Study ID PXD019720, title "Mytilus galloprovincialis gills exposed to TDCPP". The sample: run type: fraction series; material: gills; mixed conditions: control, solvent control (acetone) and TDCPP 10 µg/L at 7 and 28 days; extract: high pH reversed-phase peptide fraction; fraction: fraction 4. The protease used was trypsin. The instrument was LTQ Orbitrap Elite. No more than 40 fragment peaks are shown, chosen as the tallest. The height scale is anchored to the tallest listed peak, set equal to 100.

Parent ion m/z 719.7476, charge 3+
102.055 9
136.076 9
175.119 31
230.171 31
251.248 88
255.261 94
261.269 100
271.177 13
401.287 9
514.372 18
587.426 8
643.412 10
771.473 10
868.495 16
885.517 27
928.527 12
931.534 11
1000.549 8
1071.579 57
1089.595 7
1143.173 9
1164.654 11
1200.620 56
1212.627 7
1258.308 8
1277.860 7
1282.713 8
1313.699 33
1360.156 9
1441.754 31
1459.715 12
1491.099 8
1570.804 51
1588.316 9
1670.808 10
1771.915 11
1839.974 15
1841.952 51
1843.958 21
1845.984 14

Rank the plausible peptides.
1) [+229.1629]-K[+229.1629]EQLEGENQELIIR - confident

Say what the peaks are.
1071.58  y9
1200.62  y10
1570.80  y13
1313.70  y11
230.17  intact tag
1441.75  y12
175.12  y1
885.52  y7
514.37  y4
868.50  y7-NH3
271.18  y2-NH3
643.41  y5
771.47  y6
102.06  imm(E)
401.29  y3
587.43  b1

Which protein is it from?
Rootletin (MGAL_10B030738, A0A8B6DTX0), residues 966 to 979.